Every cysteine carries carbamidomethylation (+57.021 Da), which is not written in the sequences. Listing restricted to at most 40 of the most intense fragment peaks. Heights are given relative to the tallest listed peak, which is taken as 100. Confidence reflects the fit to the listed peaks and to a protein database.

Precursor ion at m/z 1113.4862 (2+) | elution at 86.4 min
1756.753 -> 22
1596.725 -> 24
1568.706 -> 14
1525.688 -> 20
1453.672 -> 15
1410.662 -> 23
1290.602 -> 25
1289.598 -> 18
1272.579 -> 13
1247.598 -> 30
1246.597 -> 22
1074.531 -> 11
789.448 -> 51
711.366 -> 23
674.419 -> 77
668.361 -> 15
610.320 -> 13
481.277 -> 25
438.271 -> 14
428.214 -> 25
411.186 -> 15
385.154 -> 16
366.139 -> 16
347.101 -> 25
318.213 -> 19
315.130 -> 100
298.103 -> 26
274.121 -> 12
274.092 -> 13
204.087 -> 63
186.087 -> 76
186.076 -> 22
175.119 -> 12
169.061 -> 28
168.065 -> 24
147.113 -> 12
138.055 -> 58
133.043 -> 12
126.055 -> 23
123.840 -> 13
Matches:
1. GQELCADYSENTFTEYK(carb)K - 0.65
2. GQELCADYSENTFTEYKK(carb) - 0.25
Neutral mass: 2224.958 Da
What each peak is, taking the likeliest candidate:
- imm(C(cam)), 133.043
- y1, 147.113
- b2-17, 169.061
- b2, 186.087
- b3-17, 298.103
- b3, 315.130
- y2, 318.213
- int CAD, 347.101
- b4-17, 411.186
- b4, 428.214
- y3, 481.277
- y4, 610.320
- y5, 711.366
- y10-17, 1272.579
- y10, 1289.598
- y10 isotope, 1290.602

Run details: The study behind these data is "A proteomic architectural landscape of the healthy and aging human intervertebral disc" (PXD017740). Taxon: Homo sapiens. The sample: material: intervertebral disc; extract: 4M guanidine hydrochloride extract, tryptic peptides; fraction: high pH reversed-phase fraction 2. Digested with trypsin. Setup: Orbitrap Fusion Lumos, HCD.